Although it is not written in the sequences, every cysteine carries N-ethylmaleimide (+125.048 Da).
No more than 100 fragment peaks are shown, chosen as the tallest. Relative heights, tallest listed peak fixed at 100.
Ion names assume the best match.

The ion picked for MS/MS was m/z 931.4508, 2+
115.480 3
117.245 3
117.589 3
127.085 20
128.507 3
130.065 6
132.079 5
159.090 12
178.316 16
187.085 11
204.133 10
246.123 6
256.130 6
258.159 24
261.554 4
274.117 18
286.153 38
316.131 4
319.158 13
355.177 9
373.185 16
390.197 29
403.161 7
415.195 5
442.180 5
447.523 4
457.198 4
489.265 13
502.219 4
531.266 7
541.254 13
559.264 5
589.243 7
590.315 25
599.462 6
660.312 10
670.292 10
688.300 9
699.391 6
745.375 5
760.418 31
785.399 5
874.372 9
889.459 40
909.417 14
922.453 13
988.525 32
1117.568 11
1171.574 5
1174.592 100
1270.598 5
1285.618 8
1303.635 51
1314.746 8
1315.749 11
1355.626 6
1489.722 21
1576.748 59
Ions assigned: y2 = 204.133 | y3 = 319.158 | y4 = 390.197 | y5 = 489.265 | y6 = 590.315 | y8 = 760.418 | y9 = 889.459 | y10 = 988.525 | y11 = 1117.568 | y12 = 1174.592 | y13 = 1303.635 | y14 = 1489.722 | y15 = 1576.748 | b2 = 286.153 | b3 = 373.185 | b4 = 559.264 | b5 = 688.300 | b7 = 874.372 | y13-H2O = 1285.618 | b3-H2O = 355.177 | b4-H2O = 541.254 | b5-H2O = 670.292 | b12-H2O = 1355.626 | a2 = 258.159 | a4 = 531.266 | a5 = 660.312 | precursor-H2O^2 = 922.453 | int WS-CO = 246.123 | int WS = 274.117 | int SWE = 403.161 | W immonium = 159.090
Candidate sequences:
  VWSWEGEVEGLTVADGK [99%]
Modifications: none | Monoisotopic mass: 1860.8894 Da | Bond coverage: 13 of 16 | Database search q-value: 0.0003

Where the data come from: The study covers Yarrowia lipolytica and Rhodotorula toruloides. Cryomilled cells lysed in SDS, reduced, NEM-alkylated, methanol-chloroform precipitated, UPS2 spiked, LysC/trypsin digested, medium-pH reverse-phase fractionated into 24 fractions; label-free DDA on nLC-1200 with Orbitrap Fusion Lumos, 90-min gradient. Sample conditions: strain: IFO0880; material: cells; method: label-free data-dependent acquisition, Orbitrap Fusion Lumos. Digestion: trypsin. Fragmented using HCD.